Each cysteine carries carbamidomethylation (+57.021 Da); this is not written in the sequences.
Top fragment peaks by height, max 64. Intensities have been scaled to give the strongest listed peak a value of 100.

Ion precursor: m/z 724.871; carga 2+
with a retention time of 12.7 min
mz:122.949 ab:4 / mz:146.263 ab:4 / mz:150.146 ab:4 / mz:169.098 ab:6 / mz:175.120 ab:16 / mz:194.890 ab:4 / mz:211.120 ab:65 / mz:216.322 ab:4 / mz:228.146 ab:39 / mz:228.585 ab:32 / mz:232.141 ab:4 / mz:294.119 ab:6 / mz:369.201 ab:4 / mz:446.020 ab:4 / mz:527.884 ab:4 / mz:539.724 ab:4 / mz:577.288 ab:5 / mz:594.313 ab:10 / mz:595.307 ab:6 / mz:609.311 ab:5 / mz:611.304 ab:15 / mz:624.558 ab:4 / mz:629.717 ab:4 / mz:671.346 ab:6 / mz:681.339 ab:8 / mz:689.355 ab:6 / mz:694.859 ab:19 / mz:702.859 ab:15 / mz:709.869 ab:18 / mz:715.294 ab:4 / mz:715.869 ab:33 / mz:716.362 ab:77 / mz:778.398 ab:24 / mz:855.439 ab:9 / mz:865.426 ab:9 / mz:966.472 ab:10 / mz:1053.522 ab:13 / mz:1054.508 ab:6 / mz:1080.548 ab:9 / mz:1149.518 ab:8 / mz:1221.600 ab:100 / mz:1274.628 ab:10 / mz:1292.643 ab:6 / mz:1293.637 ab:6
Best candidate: ARPASTSPSPGAHGR, secure
Modifications: none
Chemical formula: C59H97N23O20
Calculated mass: 1447.7280 Da
Cleavages seen: 10 of 14
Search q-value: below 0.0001
From protein: Serine/arginine repetitive matrix protein 3 (SRRM3, A6NNA2)
Residues: 465-479
Matched peaks: [(175.120, "y1"), (232.141, "y2"), (369.201, "y3"), (594.313, "y6"), (681.339, "y7"), (778.398, "y8"), (865.426, "y9"), (966.472, "y10"), (1221.600, "y13"), (611.304, "y13²⁺"), (689.355, "y14²⁺"), (228.146, "b2"), (671.346, "b7"), (855.439, "b9"), (1080.548, "b12"), (609.311, "b13²⁺"), (1274.628, "b14"), (577.288, "y6-NH3"), (211.120, "b2-NH3"), (715.869, "precursor-H2O²⁺"), (716.362, "precursor-NH3²⁺"), (169.098, "internal-PA")]

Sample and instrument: Sample from Homo sapiens. Conditions of this sample: material: stress granule immunoprecipitate; genotype: FUS P525L; treatment: anti-GFP pull-down (GFP-G3BP1); stress: sodium arsenite 0.5 mM. Proteins were digested with trypsin. Recorded with HCD fragmentation (instrument: Orbitrap Exploris 480).